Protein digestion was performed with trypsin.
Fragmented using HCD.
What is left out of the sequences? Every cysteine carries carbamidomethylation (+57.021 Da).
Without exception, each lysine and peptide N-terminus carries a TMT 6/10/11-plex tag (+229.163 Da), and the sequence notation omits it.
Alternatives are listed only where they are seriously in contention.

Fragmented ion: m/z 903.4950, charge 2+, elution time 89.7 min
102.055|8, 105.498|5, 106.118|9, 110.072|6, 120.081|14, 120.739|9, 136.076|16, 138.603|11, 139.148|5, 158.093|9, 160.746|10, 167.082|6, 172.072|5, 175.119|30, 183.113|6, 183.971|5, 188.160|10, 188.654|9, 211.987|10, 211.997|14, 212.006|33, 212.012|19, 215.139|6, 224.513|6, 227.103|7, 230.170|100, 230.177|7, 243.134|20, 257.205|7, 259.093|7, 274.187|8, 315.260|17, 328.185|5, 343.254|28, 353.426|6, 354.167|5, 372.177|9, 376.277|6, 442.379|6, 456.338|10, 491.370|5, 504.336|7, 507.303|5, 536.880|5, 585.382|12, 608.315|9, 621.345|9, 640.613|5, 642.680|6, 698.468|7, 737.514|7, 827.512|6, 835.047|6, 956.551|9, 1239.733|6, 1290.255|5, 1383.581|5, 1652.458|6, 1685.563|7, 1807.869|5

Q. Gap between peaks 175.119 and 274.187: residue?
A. Between the peaks lies a gap of 99.068, matching valine (V), for which the residue mass is 99.068.

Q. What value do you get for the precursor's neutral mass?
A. The neutral mass is 1804.975 Da, from (m/z − 1.00728) × 2.

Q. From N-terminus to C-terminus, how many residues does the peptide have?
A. A total of 13 residues.

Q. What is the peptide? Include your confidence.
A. ILELEELEGNYVR
Match probability: 99%

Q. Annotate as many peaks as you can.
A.
intact tag 230.170
y1 175.119
b1 343.254
a1 315.260
Y immonium 136.076
b3 585.382
b2 456.338
y1-NH3 158.093
y5 608.315
internal ELE 372.177
b6 956.551
y2 274.187
E immonium 102.055
b4 698.468
b5 827.512
internal ELE-H2O 354.167

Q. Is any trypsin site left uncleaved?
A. None were missed.

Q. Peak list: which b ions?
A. b1, b2, b3, b4, b5 and b6.

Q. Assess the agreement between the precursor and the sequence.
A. Referenced to the computed m/z of 903.4960, the error is -1.1 ppm.